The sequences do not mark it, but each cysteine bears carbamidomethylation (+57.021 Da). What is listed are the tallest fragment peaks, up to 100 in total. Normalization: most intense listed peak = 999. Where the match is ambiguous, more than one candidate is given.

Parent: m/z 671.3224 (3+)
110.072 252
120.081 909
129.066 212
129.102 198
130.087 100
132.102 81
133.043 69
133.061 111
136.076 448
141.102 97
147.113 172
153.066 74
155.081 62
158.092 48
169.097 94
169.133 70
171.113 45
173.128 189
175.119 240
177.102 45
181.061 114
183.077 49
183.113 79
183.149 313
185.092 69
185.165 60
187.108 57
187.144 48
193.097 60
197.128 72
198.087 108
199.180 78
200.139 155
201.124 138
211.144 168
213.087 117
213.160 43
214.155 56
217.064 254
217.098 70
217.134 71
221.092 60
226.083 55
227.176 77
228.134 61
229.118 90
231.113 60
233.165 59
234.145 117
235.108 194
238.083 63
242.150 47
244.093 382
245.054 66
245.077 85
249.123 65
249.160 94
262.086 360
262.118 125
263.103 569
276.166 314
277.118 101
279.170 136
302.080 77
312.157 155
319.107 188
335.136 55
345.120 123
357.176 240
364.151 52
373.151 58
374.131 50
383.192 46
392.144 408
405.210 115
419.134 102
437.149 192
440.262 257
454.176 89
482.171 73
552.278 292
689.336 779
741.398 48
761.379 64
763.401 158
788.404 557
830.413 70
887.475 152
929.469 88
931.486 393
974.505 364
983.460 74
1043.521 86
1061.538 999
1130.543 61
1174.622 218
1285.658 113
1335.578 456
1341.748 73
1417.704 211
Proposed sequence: M(ox)NGYIDQISSVVHFETR
Estimated confidence: 99%
Bonds covered: 14 of 16
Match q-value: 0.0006
Assignments: y9 at 1061.538, immonium F at 120.081, y5 at 689.336, y6 at 788.404, immonium Y at 136.076, int. DQ at 244.093, y8 at 974.505, b2 at 262.086, y2 at 276.166, y4 at 552.278, immonium H at 110.072, int. IDQ at 357.176, y1 at 175.119, y10 at 1174.622, y12 at 1417.704, int. IS-CO at 173.128, b3 at 319.107, y7 at 887.475, int. IS at 201.124, y3 at 405.210, y11-NH3 at 1285.658, b2-CH4SO at 198.087, int. FE at 277.118, int. SV-H2O at 169.097, int. ID at 229.118, a4 at 454.176, y9-H2O at 1043.521, int. IS-H2O at 183.113, b3-NH3 at 302.080, b4 at 482.171, int. FE-CO at 249.123, int. GY-CO at 193.097, int. GY at 221.092, int. SV at 187.108, int. QI-CO at 214.155, int. NGY at 335.136, y1-NH3 at 158.092, int. QI at 242.150

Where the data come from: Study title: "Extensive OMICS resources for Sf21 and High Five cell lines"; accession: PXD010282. Organisms in this study: Spodoptera frugiperda and Trichoplusia ni. Recorded for this sample: strain: Sf21; material: cells; extract: tryptic peptides, high pH reversed-phase prefractionated; method: MaxQuant Andromeda peak list, HCD FTMS. Peptides were generated by digestion with trypsin. Charge deconvolution was applied to those fragments whose charge was readable.